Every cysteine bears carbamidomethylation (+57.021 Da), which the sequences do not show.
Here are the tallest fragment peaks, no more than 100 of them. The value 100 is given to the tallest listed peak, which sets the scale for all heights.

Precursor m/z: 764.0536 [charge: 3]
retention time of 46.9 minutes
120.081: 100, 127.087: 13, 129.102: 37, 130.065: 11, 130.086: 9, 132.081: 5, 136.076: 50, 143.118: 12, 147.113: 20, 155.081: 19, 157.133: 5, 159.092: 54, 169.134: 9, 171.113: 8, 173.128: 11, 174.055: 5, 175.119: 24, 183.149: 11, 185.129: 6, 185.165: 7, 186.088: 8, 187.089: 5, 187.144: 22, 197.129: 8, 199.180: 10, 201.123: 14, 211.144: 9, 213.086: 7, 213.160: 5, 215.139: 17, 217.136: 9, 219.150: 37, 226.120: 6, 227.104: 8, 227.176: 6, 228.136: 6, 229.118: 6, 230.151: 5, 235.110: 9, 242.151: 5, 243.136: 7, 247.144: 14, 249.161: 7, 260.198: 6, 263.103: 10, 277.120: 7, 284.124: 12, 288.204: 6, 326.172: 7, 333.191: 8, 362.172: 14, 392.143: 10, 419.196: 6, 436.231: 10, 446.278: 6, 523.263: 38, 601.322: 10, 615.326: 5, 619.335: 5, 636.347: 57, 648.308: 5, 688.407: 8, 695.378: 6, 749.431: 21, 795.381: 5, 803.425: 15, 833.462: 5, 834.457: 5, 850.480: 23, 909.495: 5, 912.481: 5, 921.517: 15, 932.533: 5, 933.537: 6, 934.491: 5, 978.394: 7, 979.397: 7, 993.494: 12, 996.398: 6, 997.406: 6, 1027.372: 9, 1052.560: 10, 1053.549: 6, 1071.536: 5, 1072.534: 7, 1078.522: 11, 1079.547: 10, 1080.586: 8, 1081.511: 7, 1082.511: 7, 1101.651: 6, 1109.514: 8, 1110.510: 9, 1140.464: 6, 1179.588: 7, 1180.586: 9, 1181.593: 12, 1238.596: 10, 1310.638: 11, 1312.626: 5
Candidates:
1. VFDFELTKEEMATILSFNR [low]
2. VFDFELTKEEMATLLSFNR [low]
Neutral mass: 2289.139 Da
Peaks accounted for, assuming the first: 120.081 = imm. F; 636.347 = y5; 523.263 = y4; 219.150 = a2; 175.119 = y1; 850.480 = y7; 749.431 = y6; 921.517 = y8; 362.172 = b3; 247.144 = b2; 1181.593 = y10; 1310.638 = y11; 1052.560 = y9; 392.143 = int DFE; 436.231 = y3; 1238.596 = b10

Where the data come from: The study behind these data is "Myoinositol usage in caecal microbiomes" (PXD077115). Derived from Gallus gallus. The study asks how gut bacteria of laying hens use myo-inositol, using anaerobic enrichment cultures from ileal and caecal digesta of three hens grown in minimal medium without myo-inositol, with unlabelled myo-inositol or with 13C-labelled myo-inositol. Cultures were sampled over a 36 h time course for metaproteomics with protein stable-isotope probing and 13C-NMR metabolomics. The sample: material: enrichment culture cell pellet from caecal digesta; treatment: 13C-labelled myo-inositol, 1 mM; dose: 1 mM; time: 8 hour incubation; medium: anaerobic minimal medium, 39 °C. Protein cleavage by trypsin. Note that the data were acquired on Q Exactive HF with HCD fragmentation.